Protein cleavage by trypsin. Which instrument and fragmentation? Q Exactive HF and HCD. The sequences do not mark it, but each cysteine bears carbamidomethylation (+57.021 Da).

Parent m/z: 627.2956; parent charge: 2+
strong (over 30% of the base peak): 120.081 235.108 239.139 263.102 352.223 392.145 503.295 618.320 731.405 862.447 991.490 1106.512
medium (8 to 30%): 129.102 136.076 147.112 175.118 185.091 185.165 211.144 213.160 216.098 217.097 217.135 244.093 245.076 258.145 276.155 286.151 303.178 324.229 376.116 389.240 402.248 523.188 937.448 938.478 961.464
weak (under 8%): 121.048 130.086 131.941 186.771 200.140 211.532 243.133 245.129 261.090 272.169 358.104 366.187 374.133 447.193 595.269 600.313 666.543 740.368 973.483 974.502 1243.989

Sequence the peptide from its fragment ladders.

The precursor's neutral mass is 1252.577 Da, given m/z 627.2956 and charge 2+.

Reading the y ions from the C-terminus, with water plus a proton (19.018) as the start:
y1 175.118: +156.100 = R
y2 303.178: +128.060 = Q
y3 402.248: +99.070 = V
y4 503.295: +101.047 = T
y5 618.320: +115.025 = D
y6 731.405: +113.085 = L/I
y7 862.447: +131.042 = M
y8 991.490: +129.043 = E
y9 1106.512: +115.022 = D
Spacing between the final y ion and MH+: 147.07 = F

The b ladder begins at 1.007 (a proton) and is read from the N-terminus:
b2 263.102: +262.095 = perhaps D + F, or M + M (order unknown)
b3 392.145: +129.043 = E
b4 523.188: +131.043 = M

FDEMIDTVQR, calculated mass 1252.576 Da, is the peptide that was matched. The masses do not tell L from I, so that choice is not read from the ladders.

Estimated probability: 99%
Annotated peaks:
175.118: y1
303.178: y2
402.248: y3
503.295: y4
618.320: y5
731.405: y6
862.447: y7
991.490: y8
1106.512: y9
263.102: b2
392.145: b3
523.188: b4
286.151: y2-NH3
600.313: y5-H2O
973.483: y8-H2O
374.133: b3-H2O
235.108: a2
245.076: int. DE
261.090: int. EM
358.104: int. DEM-H2O
376.116: int. DEM
120.081: imm F